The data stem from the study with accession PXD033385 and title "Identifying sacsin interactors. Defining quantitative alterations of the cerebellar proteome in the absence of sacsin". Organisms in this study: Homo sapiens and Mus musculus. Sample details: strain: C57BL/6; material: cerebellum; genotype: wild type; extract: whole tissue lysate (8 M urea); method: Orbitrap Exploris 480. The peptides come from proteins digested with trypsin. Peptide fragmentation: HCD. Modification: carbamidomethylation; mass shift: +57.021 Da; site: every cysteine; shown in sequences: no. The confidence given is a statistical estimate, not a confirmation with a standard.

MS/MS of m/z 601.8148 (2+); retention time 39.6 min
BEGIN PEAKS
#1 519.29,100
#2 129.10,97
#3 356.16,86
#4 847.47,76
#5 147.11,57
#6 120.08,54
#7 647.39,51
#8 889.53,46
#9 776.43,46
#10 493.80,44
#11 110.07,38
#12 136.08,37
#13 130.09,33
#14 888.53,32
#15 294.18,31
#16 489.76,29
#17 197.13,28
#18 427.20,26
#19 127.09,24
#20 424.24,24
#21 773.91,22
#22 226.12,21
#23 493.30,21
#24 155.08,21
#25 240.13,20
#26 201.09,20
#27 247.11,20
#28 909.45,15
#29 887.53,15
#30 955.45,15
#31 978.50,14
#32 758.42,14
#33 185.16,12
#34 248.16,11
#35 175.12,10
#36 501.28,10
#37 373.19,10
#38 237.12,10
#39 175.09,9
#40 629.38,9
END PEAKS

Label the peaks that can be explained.
147.11	y1 +K
294.18	y2 +F
519.29	y4 +PQ
647.39	y5 +K
776.43	y6 +E
847.47	y7 +A
424.24	y7²⁺
978.50	y8 +M
489.76	y8²⁺
356.16	b3 +(pyro)-QLM
427.20	b4 +A
909.45	b8
129.10	y1-H2O
130.09	y1-NH3
501.28	y4-H2O
758.42	y6-H2O
197.13	a2
201.09	int(AE)
226.12	int(PQ)
373.19	int(PQF)
120.08	imm. F

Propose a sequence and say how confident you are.
(pyro)-QLMAEKPQFK, secure

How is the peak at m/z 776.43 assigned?
m/z 776.43 corresponds to y6, i.e. the last 6 residues (EKPQFK), charge 1+.

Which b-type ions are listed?
b3, b4 and b8.

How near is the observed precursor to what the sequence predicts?
Since the calculated m/z is 601.8155, the error works out to -1.2 ppm.

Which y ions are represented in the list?
y1, y2, y4, y5, y6, y7 and y8.